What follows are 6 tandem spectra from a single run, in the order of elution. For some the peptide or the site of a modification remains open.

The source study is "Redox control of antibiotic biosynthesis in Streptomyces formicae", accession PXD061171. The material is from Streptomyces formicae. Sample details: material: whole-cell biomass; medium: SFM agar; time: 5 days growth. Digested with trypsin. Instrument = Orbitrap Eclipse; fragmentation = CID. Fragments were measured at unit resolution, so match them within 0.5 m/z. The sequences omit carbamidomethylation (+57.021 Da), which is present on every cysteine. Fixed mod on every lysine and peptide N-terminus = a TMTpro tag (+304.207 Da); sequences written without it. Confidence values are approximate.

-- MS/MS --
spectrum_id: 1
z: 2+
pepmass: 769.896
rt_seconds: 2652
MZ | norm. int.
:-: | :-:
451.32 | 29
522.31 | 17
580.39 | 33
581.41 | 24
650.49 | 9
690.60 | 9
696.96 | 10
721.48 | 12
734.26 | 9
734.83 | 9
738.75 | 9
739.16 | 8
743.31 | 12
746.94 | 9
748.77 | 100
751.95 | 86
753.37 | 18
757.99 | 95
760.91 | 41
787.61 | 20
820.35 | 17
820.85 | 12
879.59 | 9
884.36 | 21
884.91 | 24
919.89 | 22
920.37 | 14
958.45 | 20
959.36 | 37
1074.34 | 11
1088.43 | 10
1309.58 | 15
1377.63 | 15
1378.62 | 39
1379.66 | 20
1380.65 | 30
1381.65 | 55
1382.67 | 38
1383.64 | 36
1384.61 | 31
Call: CGTYGDEK selected as M+1
Match confidence: probable
Competing matches: -
Ions assigned: 451.32 y1, 522.31 b2, 580.39 y2, 958.45 b6

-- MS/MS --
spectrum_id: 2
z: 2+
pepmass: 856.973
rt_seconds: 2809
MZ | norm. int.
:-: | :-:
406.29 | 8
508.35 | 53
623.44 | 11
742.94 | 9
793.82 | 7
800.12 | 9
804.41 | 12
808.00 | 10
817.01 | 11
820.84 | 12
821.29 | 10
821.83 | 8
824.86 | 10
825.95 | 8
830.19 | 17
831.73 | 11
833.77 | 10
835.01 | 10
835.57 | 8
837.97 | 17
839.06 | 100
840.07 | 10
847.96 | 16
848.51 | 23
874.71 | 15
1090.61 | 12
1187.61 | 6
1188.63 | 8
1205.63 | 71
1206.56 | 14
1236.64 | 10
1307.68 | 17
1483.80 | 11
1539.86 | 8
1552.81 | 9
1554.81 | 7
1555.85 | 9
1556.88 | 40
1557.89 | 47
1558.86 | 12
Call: TAGNTNNLN(deam)GK
Match confidence: uncertain
Competing matches: -
Ions assigned: 406.29 b1, 508.35 y2, 623.44 y3, 847.96 p-H2O²⁺, 1090.61 b8, 1187.61 b9-H2O, 1188.63 b9-NH3, 1205.63 b9, 1206.56 b9 isotope, 1236.64 y9, 1307.68 y10

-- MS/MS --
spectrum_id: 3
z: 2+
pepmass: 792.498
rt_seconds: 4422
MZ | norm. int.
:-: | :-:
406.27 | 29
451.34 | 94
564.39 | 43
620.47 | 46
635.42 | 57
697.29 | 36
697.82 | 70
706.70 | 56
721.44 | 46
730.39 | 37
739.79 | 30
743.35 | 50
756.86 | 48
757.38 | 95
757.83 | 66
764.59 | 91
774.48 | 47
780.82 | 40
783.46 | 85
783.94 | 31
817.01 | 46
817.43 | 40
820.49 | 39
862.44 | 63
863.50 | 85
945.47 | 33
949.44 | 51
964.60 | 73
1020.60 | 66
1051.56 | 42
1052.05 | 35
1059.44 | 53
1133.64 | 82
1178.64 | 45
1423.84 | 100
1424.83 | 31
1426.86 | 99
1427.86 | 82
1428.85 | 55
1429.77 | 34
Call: TTLTVEALK
Match confidence: secure
Competing matches: -
Ions assigned: 406.27 b1, 451.34 y1, 564.39 y2, 620.47 b3, 635.42 y3, 721.44 b4, 764.59 y4, 783.46 p-H2O²⁺, 820.49 b5, 863.50 y5, 949.44 b6, 964.60 y6, 1020.60 b7, 1133.64 b8, 1178.64 y8

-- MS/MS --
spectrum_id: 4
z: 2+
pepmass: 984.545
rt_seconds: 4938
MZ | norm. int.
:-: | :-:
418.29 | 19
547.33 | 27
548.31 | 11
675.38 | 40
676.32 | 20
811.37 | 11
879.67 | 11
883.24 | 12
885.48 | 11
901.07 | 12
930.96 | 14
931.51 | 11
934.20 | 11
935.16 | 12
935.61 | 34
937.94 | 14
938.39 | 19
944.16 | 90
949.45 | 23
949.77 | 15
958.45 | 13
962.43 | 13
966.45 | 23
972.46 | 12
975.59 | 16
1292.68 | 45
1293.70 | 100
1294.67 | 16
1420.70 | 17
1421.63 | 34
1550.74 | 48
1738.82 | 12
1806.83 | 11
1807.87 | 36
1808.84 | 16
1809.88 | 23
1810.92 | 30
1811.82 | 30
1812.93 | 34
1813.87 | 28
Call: LEQPLSLASYTEGVR selected as M+1
Match confidence: probable
Competing matches: -
Ions assigned: 418.29 b1, 547.33 b2, 548.31 b2 isotope, 675.38 b3, 676.32 b3 isotope, 811.37 y7, 885.48 b5, 972.46 b6, 1292.68 y12, 1420.70 y13

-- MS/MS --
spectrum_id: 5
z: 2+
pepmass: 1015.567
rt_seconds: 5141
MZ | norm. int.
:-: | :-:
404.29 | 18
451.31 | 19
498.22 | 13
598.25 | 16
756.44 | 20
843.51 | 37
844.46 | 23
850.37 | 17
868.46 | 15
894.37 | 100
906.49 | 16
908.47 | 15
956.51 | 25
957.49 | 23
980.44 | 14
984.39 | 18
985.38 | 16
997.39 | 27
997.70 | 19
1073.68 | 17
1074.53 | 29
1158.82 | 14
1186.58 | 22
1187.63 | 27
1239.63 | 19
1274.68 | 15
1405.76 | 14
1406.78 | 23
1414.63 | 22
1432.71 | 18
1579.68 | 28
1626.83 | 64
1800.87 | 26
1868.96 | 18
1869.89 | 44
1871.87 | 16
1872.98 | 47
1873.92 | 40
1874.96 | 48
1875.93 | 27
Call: VGYGSSFALSSAFK selected as M+1
Match confidence: probable
Competing matches: -
Ions assigned: 404.29 b1, 451.31 y1, 598.25 y2, 756.44 y4, 843.51 y5, 844.46 y5 isotope, 956.51 y6, 1073.68 b8, 1186.58 b9, 1405.76 y11

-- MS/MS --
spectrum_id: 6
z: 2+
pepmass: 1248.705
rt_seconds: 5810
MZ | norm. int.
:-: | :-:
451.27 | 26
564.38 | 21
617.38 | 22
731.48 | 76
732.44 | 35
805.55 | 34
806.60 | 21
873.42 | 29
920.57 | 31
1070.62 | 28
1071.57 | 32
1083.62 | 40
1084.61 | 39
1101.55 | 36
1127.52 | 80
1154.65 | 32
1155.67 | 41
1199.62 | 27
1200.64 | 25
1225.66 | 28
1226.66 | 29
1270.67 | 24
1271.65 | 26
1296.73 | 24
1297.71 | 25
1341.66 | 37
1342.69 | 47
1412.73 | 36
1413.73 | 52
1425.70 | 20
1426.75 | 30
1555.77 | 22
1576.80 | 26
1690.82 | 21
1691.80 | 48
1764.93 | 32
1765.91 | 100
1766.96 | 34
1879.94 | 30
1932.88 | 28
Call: AQLNPLEEAAAYDQLLK selected as M+1
Match confidence: favoured
Competing matches: AQLN(deam)PLEEAAAYDQLLK (outside chance)
The 1 Da shift has two readings: isotope or deamidation.
Ions assigned under the best match: 451.27 y1, 564.38 y2, 617.38 b3, 731.48 b4, 732.44 b4 isotope, 805.55 y4, 806.60 y4 isotope, 920.57 y5, 1070.62 b7, 1083.62 y6, 1154.65 y7, 1199.62 b8, 1200.64 b8 isotope, 1225.66 y8, 1270.67 b9, 1296.73 y9, 1341.66 b10, 1412.73 b11, 1425.70 y10, 1690.82 b13, 1764.93 y13